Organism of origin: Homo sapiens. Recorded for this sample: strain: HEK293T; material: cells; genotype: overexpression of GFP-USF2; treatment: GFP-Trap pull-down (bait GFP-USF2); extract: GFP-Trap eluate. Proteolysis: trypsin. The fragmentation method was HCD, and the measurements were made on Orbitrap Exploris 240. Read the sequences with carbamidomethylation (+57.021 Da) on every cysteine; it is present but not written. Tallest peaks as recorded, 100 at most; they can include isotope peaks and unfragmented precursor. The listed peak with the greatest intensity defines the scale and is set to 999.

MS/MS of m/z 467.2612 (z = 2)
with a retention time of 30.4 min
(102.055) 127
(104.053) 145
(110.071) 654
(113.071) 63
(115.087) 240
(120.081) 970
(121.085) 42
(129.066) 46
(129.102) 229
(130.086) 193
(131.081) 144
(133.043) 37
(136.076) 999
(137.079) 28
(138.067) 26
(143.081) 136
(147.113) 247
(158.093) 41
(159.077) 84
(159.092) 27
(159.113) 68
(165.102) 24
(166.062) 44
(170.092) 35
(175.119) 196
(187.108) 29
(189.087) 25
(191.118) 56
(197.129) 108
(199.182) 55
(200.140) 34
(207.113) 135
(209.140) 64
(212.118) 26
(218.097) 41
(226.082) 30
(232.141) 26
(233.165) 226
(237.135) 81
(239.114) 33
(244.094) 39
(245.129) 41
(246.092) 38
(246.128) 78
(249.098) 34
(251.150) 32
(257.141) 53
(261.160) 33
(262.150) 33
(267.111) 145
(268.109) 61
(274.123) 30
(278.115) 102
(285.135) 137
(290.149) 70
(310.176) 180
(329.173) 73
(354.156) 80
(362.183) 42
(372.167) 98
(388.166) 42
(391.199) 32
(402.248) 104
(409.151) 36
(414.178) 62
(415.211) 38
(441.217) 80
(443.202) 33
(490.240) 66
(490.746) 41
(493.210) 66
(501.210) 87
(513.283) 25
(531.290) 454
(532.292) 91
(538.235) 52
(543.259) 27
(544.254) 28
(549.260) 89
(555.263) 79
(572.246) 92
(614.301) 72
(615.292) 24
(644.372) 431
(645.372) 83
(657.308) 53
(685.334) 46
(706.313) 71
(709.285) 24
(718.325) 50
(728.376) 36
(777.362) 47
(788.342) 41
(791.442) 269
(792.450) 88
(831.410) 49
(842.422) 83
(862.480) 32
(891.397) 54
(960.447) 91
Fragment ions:
y1 +R 175.119
y3 +NL 402.248
y4 +E 531.290
y5 +I 644.372
y6 +F 791.442
y7 +A 862.480
b2 +AA 143.081
b3 +F 290.149
y1-NH3 158.093
y4-H2O 513.283
y4-H2O^2+ 257.141
a2 115.087
Imm-E 102.055
Imm-F 120.081
Imm-F isotope 121.085
y4 isotope 532.292
y5 isotope 645.372
y6 isotope 792.450
Hits:
1. AAFIENLR (0.99)
Calculated monoisotopic mass: 932.5080 Da
Error: -0.1 ppm
Share of listed intensity explained: 33%
Cleavages seen: 6 of 7
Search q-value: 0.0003
Species: Homo sapiens
Precursor neutral mass: 932.508 Da
Termini: one end was not made by the enzyme
Order taken from the database: N6-L7